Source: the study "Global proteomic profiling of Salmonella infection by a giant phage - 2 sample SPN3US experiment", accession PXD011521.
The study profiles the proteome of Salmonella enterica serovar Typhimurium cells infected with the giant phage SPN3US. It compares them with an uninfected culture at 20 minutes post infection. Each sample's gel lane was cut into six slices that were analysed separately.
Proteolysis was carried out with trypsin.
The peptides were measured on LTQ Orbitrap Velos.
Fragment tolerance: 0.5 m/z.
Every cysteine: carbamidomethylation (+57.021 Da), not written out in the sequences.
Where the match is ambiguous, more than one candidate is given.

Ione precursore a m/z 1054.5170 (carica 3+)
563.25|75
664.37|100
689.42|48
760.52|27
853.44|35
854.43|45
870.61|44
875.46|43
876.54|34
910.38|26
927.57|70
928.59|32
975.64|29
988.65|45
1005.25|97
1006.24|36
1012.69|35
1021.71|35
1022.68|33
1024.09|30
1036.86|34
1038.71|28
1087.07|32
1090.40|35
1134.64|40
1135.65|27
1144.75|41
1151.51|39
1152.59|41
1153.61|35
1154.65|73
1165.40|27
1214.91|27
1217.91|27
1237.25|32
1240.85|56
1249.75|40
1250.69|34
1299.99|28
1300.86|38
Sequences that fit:
- N(+0.98)LEITQNLAGGVENTLAAVLDCTVTPM(+15.99)GSR, probability 20%
- NLEITQ(+0.98)NLAGGVENTLAAVLDCTVTPM(+15.99)GSR, probability 15%
- NLEITQN(+0.98)LAGGVENTLAAVLDCTVTPM(+15.99)GSR, probability 15%
These differ only in where the modification sits.
Measured neutral mass: 3160.529 Da
Matched peaks for the first candidate:
563.25|75 <y5+>
664.37|100 <y6+>
689.42|48 <none>
760.52|27 <none>
853.44|35 <none>
854.43|45 <y16++>
870.61|44 <b17++>
875.46|43 <none>
876.54|34 <none>
910.38|26 <b8-NH3+>
927.57|70 <b8+>
928.59|32 <b8+ isotope>
975.64|29 <none>
988.65|45 <none>
1005.25|97 <none>
1006.24|36 <none>
1012.69|35 <none>
1021.71|35 <none>
1022.68|33 <none>
1024.09|30 <none>
1036.86|34 <none>
1038.71|28 <b10-NH3+>
1087.07|32 <none>
1090.40|35 <none>
1134.64|40 <none>
1135.65|27 <none>
1144.75|41 <none>
1151.51|39 <none>
1152.59|41 <none>
1153.61|35 <none>
1154.65|73 <none>
1165.40|27 <none>
1214.91|27 <none>
1217.91|27 <none>
1237.25|32 <none>
1240.85|56 <b24-H2O++>
1249.75|40 <b24++>
1250.69|34 <none>
1299.99|28 <b25++>
1300.86|38 <none>